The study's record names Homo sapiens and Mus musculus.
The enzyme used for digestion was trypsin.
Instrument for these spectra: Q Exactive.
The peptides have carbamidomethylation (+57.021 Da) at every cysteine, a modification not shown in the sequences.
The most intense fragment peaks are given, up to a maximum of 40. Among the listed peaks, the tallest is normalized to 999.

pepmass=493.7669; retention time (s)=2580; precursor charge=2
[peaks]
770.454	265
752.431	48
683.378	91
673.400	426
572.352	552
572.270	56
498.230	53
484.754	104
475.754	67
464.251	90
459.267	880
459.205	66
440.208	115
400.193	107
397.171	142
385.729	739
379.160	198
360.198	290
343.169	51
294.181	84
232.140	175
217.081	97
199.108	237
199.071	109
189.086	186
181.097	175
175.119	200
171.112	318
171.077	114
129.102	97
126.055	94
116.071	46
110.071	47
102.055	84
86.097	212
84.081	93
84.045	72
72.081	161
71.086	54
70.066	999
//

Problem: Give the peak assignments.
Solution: 70.066 is immonium P | 459.267 is y4 | 385.729 is y7++ | 572.352 is y5 | 673.400 is y6 | 171.112 is internal PT-CO | 360.198 is y3 | 770.454 is y7 | 199.108 is internal PT | 86.097 is immonium L/I | 175.119 is y1 | 189.086 is a2 | 181.097 is internal PT-H2O | 232.140 is y2 | 72.081 is immonium V | 397.171 is b4-H2O | 199.071 is b2-H2O | 217.081 is b2 | 102.055 is a1 | 84.045 is immonium E-H2O | 343.169 is y3-NH3

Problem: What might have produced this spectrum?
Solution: ESPTIVQGR
Estimated confidence: 99%
Other contenders: none

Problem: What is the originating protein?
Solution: Histidine--tRNA ligase, mitochondrial (HARS2, P49590, Homo sapiens), residues 160 to 168.

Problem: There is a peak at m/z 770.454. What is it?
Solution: m/z 770.454 is y7: the last 7 residues (PTIVQGR), charge 1+.

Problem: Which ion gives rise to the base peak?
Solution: m/z 70.066 is due to immonium P, that is, the immonium ion of proline.

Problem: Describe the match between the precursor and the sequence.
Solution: Calculated m/z: 493.7669; error: 0.0 ppm.